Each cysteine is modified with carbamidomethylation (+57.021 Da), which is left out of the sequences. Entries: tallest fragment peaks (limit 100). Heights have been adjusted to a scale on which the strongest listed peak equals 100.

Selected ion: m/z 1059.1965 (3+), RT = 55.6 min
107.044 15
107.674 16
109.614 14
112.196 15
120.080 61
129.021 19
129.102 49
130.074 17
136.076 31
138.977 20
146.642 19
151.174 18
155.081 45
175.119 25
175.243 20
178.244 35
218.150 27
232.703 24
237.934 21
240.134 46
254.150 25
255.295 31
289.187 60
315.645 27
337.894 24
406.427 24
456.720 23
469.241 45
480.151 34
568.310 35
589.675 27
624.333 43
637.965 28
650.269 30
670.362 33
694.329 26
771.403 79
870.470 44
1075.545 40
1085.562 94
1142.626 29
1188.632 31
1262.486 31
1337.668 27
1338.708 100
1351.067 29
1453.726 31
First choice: EKFEQAGLTAILGCGFDPGVSQVFTAYAAK
Estimated probability: 0.90
Close rivals: n/a
Calculated monoisotopic mass: 3174.5696 Da
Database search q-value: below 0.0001
Observed mass: 3174.568 Da
Stretches of unproven order: E1-A10, L12-F16, P18-V20, S21-Q22, T25-Y27, A29-K30
Ions assigned: 218.150: y2, 289.187: y3, 624.333: y6, 771.403: y7, 870.470: y8, 1085.562: y10, 1338.708: y13, 1453.726: y14, 1075.545: b10, 1188.632: b11, 129.102: y1-H2O, 240.134: b2-H2O, 155.081: PG internal, 254.150: PGV internal, 469.241: PGVSQ internal, 480.151: CGFD internal, 568.310: PGVSQV internal, 120.080: immonium F, 136.076: immonium Y

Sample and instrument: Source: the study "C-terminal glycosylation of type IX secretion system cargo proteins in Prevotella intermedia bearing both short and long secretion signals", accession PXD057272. This sample is of Prevotella intermedia ATCC 25611 = DSM 20706 origin. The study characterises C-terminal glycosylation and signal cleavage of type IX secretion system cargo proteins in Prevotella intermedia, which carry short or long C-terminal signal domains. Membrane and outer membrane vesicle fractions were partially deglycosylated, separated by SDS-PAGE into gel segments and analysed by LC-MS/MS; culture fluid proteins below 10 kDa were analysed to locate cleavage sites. The sample: strain: ATCC 25611; medium: brain-heart infusion and tryptic soy broth with hemin, vitamin K and cysteine; time: 24 h growth. Cleavage enzyme: trypsin. The instrument in this experiment was Orbitrap Fusion Lumos.